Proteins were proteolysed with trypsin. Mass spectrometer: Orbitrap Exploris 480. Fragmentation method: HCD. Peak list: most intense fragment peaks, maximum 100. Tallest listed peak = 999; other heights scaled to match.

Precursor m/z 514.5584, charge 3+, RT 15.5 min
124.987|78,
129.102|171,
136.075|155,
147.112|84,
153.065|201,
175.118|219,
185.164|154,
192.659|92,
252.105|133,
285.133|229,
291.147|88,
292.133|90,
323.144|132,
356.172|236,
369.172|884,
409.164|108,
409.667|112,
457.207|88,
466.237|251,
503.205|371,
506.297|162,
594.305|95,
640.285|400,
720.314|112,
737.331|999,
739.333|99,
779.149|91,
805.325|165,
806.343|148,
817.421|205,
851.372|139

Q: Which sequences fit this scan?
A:
1. HFAM[+15.9949]STNPC[+71.0371]YQR [0.90]

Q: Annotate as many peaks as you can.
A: 175.118 -> y1, 466.237 -> y3, 640.285 -> y4, 737.331 -> y5, 369.172 -> y5²⁺, 851.372 -> y6, 285.133 -> b2, 356.172 -> b3, 503.205 -> b4, 252.105 -> b4²⁺, 805.325 -> b7, 720.314 -> y5-NH3, 136.075 -> imm Y

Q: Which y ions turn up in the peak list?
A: y1, y3, y4, y5 and y6.

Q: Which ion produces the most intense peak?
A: The ion y5 accounts for m/z 737.331: the last 5 residues (PCYQR), charge 1+.